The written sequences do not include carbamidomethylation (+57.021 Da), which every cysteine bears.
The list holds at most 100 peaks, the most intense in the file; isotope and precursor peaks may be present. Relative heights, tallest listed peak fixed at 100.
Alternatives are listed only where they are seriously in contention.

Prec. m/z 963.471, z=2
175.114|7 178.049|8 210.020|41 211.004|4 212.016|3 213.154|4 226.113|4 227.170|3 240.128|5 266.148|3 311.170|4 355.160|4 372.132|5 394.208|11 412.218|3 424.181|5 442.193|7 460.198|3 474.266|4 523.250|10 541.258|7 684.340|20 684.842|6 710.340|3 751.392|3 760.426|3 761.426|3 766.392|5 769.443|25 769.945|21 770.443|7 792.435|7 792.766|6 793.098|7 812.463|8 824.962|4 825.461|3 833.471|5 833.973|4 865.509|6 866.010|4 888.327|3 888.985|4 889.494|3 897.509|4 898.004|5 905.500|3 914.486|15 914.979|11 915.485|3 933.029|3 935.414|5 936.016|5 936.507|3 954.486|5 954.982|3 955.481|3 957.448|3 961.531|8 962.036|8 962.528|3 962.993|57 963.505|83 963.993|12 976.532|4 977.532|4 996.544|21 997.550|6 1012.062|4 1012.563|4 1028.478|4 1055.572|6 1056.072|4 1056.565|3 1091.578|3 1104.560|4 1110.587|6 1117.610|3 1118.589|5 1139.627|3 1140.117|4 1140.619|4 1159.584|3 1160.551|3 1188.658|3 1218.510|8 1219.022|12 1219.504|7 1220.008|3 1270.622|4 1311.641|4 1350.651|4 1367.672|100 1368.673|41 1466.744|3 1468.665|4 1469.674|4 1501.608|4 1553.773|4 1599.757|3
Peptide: AATESVPCNPSPLQGELR (confidence 0.99)
Mods: only the fixed ones | Explained intensity: 31% | Bonds covered: 9 of 17 | Source protein: Uncharacterized protein C19orf47 homolog (Q8R3Y5) | Precursor neutral mass: 1924.927 Da | Order not shown by the fragments: A1-E4, P10-S11, P12-Q14, G15-L17
Assignments:
* 175.11 = y1
* 226.11 = b3-H2O
* 355.16 = b4-H2O
* 372.13 = internal PCN
* 442.19 = b5-H2O
* 460.20 = b5
* 474.27 = y4
* 541.26 = b6-H2O
* 684.34 = y12^2
* 684.84 = y12^2 M+1
* 812.46 = y7
* 996.54 = y9
* 997.55 = y9 M+1
* 1110.59 = y10
* 1270.62 = y11
* 1350.65 = y12-NH3
* 1367.67 = y12
* 1368.67 = y12 M+1
* 1466.74 = y13
* 1553.77 = y14

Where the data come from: Sampled organism(s): Mus musculus. Sample conditions: strain: E14TG2a embryonic stem cells; material: nuclear extract; genotype: 3xHA-E2F6 expressing; treatment: anti-HA immunoprecipitation. Source instrument: Q Exactive Plus.